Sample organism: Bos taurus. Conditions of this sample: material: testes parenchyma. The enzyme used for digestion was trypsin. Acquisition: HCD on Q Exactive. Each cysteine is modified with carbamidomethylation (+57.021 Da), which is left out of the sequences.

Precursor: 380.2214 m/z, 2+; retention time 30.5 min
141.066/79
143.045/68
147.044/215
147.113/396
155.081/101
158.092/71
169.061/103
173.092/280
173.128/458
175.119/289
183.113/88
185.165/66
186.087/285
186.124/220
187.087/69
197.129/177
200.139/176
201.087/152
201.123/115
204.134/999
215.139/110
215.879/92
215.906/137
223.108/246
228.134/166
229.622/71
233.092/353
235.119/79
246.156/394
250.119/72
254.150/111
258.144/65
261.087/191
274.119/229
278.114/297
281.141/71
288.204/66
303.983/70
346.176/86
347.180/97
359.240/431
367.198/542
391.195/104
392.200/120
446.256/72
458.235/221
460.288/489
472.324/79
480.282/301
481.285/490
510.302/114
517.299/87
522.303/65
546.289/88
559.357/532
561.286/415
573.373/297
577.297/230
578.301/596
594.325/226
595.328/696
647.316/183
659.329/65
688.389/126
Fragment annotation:
* 158.092 = y1-17
* 173.092 = a2
* 175.119 = y1
* 201.087 = b2
* 246.156 = y2
* 359.240 = y3
* 472.324 = y4
* 559.357 = y5
Top hit: AESILAR
Assignment confidence: secure
Modified residues: none
Chemical formula: C32H58N10O11
Monoisotopic mass: 758.4287 Da